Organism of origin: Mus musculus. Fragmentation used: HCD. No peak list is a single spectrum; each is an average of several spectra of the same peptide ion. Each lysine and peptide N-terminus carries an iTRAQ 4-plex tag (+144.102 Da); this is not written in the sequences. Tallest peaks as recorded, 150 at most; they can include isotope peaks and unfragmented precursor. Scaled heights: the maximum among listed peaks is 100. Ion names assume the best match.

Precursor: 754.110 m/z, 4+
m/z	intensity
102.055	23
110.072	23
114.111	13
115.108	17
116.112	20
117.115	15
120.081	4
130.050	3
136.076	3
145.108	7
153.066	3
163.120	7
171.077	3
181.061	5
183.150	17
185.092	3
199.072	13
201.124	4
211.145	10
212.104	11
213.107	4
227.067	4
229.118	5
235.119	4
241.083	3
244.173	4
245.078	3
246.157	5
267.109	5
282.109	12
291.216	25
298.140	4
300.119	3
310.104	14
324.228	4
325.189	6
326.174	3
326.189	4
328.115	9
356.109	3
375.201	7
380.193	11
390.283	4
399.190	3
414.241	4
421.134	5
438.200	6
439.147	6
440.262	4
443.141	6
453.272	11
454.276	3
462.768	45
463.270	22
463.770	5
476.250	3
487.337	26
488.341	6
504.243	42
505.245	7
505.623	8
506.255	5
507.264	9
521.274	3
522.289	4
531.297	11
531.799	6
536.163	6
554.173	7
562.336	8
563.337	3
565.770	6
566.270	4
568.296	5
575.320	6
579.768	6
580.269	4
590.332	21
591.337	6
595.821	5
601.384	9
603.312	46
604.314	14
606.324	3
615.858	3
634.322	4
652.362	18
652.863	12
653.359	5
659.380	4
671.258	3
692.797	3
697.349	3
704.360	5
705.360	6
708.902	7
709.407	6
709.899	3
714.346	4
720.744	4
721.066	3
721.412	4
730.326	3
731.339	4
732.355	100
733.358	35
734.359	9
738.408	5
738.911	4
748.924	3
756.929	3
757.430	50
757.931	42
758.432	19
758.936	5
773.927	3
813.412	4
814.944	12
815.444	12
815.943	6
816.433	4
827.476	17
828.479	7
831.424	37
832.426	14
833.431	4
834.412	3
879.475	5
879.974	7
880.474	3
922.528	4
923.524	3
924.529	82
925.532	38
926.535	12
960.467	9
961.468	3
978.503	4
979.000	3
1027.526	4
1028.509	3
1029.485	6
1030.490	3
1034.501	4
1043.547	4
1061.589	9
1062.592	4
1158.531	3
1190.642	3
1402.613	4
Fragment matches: y1 (291.216), y2 (390.283), y3 (487.337), y3++ (244.173), y4 (601.384), y6 (827.476), y6++ (414.241), y7 (924.529), y7++ (462.768), y8 (1061.589), y8++ (531.297), y9 (1190.642), y9++ (595.821), y10++ (652.362), y11++ (708.902), y12++ (757.430), y13++ (814.944), b1 (246.157), b2 (375.201), b3 (504.243), b4 (603.312), b5 (732.355), b6 (831.424), b7 (960.467), y8-H2O++ (522.289), y16-H3PO4++ (978.503), b5-H2O (714.346), b6-H2O (813.412), b8-H3PO4 (1029.485), b9-H3PO4 (1158.531), b11-H3PO4 (1402.613), a3 (476.250), a4 (575.320), a5 (704.360), int. PI-CO (183.150), int. EV-CO (201.124), int. PI (211.145), int. NP (212.104), int. ED-H2O (227.067), int. EV (229.118), int. HP (235.119), int. ED (245.078), int. EH (267.109), int. PIL (324.228), int. DPI (326.174), int. LEH (380.193), int. PPEN (438.200), int. PILE (453.272), int. PILEH (590.332), int. PPENPV (634.322), imm. E (102.055), imm. H (110.072), intact tag (145.108), reporter (114.111), reporter (115.108), reporter (116.112), reporter (117.115), int. NP 13C (213.107), int. PILE 13C (454.276), y7++ 13C (463.270), y7++ 13C2 (463.770), y3 13C (488.341), b3 13C (505.245), y8++ 13C (531.799), int. PILEH 13C (591.337), b4 13C (604.314), y10++ 13C (652.863), y10++ 13C2 (653.359), y11++ 13C (709.407), y11++ 13C2 (709.899), b5 13C (733.358), b5 13C2 (734.359), y12++ 13C (757.931), y12++ 13C2 (758.432), y12++ 13C3 (758.936), y13++ 13C (815.444), y13++ 13C2 (815.943), y13++ 13C3 (816.433), y6 13C (828.479), b6 13C (832.426), b6 13C2 (833.431), y7 13C (925.532), y7 13C2 (926.535), b7 13C (961.468), y16-H3PO4++ 13C (979.000), b8-H3PO4 13C (1030.490), y8 13C (1062.592)
Proposed sequence: TEEVEVES(+79.97)EEDPILEHPPENPVK (near certain, 99%)
PTMs: phosphorylation on S8
Calculated monoisotopic mass: 3012.4096 Da
Matched intensity: 79%
Backbone bonds with an ion: 19 of 22
Taxon: Mus musculus